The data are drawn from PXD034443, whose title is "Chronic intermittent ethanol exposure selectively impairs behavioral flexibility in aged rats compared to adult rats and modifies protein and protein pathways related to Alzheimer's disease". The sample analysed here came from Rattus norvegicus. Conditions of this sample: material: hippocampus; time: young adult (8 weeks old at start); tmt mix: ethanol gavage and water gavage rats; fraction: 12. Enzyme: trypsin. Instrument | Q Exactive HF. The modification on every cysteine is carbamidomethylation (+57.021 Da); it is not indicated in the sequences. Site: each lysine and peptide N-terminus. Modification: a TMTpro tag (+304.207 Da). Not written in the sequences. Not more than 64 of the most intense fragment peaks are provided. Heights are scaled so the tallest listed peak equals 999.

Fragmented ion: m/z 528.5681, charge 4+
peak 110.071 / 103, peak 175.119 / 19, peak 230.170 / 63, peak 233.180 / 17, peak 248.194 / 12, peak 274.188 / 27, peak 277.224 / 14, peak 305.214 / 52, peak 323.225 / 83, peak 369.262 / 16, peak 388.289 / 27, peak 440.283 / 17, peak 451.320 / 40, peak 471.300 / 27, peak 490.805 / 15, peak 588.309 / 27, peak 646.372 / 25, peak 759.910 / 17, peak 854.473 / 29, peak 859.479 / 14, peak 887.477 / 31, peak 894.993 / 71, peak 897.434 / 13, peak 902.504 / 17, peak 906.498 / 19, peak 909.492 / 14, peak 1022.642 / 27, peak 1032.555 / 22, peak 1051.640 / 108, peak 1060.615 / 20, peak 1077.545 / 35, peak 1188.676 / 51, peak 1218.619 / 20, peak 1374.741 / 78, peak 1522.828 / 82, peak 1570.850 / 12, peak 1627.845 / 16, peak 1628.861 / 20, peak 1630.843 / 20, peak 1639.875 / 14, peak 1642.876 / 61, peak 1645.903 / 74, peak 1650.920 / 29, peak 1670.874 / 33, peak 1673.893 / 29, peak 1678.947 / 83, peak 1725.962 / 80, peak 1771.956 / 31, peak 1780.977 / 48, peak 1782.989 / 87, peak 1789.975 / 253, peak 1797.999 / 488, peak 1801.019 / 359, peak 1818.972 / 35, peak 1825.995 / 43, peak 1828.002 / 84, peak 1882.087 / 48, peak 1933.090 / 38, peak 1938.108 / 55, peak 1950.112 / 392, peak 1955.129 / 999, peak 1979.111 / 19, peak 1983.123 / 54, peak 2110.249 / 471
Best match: KGEGAPNQNRK
Reliability: 0.90
Close rivals: none in contention
Monoisotopic mass: 2110.2429 Da
Precursor error: +0.2 ppm
Explained intensity: 7%
Bond coverage: 5 of 10
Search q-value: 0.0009
Protein's organism: Rattus norvegicus
Neutral mass: 2110.243 Da
Stretches of unproven order: G2-E3, P6-R10
Peak assignments:
y1 451.320
y6 1060.615
y8 1188.676
y10 1374.741
b1^2 369.262
b4^2 490.805
b5 1051.640
cleaved tag 305.214